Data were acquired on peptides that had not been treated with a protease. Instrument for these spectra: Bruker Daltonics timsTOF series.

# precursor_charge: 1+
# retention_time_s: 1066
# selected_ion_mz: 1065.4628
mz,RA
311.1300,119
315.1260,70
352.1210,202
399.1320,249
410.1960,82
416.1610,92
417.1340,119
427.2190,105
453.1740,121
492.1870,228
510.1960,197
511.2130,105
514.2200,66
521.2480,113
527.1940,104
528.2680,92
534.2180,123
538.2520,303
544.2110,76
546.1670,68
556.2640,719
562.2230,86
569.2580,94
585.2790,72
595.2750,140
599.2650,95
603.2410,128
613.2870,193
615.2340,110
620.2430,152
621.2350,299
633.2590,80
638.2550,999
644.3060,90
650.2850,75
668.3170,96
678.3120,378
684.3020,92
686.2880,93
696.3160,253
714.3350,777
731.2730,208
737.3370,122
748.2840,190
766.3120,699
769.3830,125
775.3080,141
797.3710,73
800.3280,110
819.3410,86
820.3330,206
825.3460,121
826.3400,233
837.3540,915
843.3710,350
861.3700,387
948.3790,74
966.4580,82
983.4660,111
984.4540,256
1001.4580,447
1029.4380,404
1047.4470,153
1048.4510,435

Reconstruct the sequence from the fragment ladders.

Neutral mass 1064.456 Da (precursor m/z 1065.4628, 1+).

y ions read from the C-terminal end; the starting point is water plus a proton (19.018):
y? 453.1740: +434.1562 = a gap of unknown composition
y? 510.1960: +57.0220 = G
y? 638.2550: +128.0590 = Q
y? 766.3120: +128.0570 = Q
y? 837.3540: +71.0420 = A
Between the last y ion and the whole peptide (MH+): 228.11 = a gap that may be D + L/I, or E + V, or M + P (this step gives no order)

b series, read from the N-terminus, starting from a proton (1.007):
b? 556.2640: +555.2567 = a gap of unknown composition
b? 613.2870: +57.0230 = G
b? 714.3350: +101.0480 = T
b? 861.3700: +147.0350 = M(+15.99)
Going from the last b ion to the whole peptide (MH+ minus water): 186.08 = W

So far the sequence reads <228.11>AQQGTM[Oxidation]W, with masses in place of the unread parts.

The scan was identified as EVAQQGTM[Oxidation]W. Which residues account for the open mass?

EV accounts for the 228.11 gap (calc. 228.111).
Calculated mass 1064.460 Da; observed 1064.456 Da.

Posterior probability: 99%
Fragment assignments: 410.1960 b4-H2O, 427.2190 int. VAQQ, 453.1740 y3, 492.1870 y4-H2O, 510.1960 y4, 528.2680 a5, 538.2520 b5-H2O, 556.2640 b5, 595.2750 b6-H2O, 613.2870 b6, 620.2430 y5-H2O, 621.2350 y5-NH3, 638.2550 y5, 696.3160 b7-H2O, 714.3350 b7, 766.3120 y6, 797.3710 b8-CH4SO, 819.3410 y7-H2O, 837.3540 y7, 861.3700 b8, 1001.4580 parent-CH4SO, 1047.4470 parent-H2O